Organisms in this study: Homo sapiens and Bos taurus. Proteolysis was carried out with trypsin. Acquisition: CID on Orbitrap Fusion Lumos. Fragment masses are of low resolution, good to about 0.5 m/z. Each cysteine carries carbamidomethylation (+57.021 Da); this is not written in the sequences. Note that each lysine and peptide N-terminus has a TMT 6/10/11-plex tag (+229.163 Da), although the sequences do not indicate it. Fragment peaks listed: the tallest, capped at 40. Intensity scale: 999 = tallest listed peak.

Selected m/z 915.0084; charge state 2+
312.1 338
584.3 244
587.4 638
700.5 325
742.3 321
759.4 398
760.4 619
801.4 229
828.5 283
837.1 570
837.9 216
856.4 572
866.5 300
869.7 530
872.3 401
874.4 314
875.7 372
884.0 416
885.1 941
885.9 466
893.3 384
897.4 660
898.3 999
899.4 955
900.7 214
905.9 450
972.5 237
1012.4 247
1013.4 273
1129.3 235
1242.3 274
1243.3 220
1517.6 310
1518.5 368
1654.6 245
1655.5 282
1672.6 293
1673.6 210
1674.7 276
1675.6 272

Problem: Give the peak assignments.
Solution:
312.1	y2
1129.3	y9
1242.3	y10
587.4	b1
700.5	b2
801.4	b3
1517.6	b9
759.4	b9²⁺
1654.6	b10
905.9	p-H2O²⁺
1243.3	y10+i
1655.5	b10+i

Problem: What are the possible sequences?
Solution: KITGLCQEEHR - 0.98

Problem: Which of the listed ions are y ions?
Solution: y2, y9 and y10.